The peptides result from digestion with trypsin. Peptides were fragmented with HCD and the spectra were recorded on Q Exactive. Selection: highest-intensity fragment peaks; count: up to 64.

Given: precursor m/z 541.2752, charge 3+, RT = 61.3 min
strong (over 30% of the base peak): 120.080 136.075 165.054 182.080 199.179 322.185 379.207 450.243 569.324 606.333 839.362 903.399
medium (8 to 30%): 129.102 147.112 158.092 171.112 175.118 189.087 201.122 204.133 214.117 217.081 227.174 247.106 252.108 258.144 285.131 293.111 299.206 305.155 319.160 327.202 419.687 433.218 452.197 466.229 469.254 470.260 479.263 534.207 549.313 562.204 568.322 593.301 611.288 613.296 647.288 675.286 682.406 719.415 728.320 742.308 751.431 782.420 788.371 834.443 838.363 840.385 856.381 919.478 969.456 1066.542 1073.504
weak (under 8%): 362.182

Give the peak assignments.
120.080 imm F, 136.075 imm Y, 158.092 y(1)-NH3, 171.112 IG internal, 175.118 y(1), 199.179 LI-CO internal, 227.174 LI internal, 247.106 b(2)-CH4SO, 252.108 NH internal, 305.155 y(2)-NH3, 322.185 y(2), 362.182 y(3)-NH3, 379.207 y(3), 433.218 y(4)-NH3, 450.243 y(4), 534.207 a(4), 549.313 y(5), 562.204 b(4), 606.333 y(6), 611.288 b(5)-CH4SO, 613.296 b(11)-H2O 2+, 675.286 b(5), 719.415 y(7), 788.371 b(6), 834.443 y(8), 903.399 b(7), 1073.504 b(9)

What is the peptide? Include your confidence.
YM(ox)NHLIDIGVAGFR (confident, 98%)